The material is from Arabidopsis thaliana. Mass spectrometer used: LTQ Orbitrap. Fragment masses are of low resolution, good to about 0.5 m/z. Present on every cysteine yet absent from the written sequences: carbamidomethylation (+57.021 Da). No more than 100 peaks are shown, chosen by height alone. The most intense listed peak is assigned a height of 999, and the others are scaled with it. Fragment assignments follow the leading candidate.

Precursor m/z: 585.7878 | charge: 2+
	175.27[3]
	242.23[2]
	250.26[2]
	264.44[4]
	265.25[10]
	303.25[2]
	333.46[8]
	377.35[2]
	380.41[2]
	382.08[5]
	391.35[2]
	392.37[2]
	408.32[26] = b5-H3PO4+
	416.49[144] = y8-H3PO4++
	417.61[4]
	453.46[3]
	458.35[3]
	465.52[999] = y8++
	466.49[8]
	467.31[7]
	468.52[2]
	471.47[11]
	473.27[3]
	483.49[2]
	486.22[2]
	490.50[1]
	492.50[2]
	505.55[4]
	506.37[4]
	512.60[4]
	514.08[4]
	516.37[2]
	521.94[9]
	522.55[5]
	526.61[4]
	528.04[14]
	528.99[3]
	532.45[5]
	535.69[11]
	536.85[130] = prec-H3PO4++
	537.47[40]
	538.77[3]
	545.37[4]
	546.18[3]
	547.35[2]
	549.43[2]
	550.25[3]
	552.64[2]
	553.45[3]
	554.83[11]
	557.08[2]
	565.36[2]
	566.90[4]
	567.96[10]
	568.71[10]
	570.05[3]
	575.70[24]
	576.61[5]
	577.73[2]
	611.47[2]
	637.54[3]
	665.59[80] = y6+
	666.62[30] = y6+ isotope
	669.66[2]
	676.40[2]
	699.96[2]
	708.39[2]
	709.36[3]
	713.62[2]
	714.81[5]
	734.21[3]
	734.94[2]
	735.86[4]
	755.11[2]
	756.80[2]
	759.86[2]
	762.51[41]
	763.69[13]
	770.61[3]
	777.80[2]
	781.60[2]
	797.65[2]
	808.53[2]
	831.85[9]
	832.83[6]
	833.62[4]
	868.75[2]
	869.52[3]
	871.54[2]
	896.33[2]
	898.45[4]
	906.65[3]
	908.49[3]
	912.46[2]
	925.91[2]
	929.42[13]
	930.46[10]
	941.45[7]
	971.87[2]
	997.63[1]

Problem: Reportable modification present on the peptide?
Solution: Yes. Modification entry: phosphorylation on S5.

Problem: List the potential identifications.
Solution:
- AGLPS[Phospho]PPPAQR [99%]

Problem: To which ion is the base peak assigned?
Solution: m/z 465.52 represents y8++, namely the last 8 residues (PSPPPAQR), charge 2+.

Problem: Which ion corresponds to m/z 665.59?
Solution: Peak m/z 665.59 -> y6+: the last 6 residues (PPPAQR), charge 1+.

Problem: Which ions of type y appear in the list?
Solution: y6 and y8.